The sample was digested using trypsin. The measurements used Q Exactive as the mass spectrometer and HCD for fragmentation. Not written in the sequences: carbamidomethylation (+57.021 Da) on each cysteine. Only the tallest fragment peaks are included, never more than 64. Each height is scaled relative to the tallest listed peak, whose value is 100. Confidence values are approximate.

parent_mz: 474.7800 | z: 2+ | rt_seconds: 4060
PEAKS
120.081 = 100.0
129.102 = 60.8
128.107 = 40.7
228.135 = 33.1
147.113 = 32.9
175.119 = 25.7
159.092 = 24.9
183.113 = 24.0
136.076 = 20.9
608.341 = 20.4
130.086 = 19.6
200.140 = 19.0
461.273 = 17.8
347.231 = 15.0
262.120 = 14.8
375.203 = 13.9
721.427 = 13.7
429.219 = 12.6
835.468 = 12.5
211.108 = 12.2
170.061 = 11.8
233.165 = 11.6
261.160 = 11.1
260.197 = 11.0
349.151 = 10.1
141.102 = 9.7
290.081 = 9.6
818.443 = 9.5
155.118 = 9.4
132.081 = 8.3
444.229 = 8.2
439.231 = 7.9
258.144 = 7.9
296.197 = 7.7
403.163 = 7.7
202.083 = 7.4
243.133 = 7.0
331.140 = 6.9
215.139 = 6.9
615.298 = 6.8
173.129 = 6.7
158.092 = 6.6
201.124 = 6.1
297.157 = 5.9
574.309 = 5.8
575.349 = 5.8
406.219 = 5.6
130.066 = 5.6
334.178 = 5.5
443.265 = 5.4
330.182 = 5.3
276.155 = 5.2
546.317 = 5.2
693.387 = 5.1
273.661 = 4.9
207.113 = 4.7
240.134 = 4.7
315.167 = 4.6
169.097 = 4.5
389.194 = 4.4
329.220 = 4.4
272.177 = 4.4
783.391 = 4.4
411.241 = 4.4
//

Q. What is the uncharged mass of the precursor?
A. 947.545 Da, i.e. (m/z − 1.00728) × 2.

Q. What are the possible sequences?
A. INLFNSLK
Certainty: confident, 99%
Not ruled out: none

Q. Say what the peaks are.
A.
- 147.113: y1
- 260.197: y2
- 347.231: y3
- 461.273: y4
- 608.341: y5
- 721.427: y6
- 835.468: y7
- 228.135: b2
- 129.102: y1-H2O
- 130.086: y1-NH3
- 329.220: y3-H2O
- 443.265: y4-H2O
- 818.443: y7-NH3
- 211.108: b2-NH3
- 200.140: a2
- 297.157: int(NSL-H2O)
- 315.167: int(NSL)
- 331.140: int(FNS-H2O)
- 349.151: int(FNS)
- 375.203: int(NLF)
- 120.081: Imm-F

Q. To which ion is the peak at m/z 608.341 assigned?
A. The m/z 608.341 peak is y5, meaning the last 5 residues (FNSLK), charge 1+.

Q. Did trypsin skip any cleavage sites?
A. None.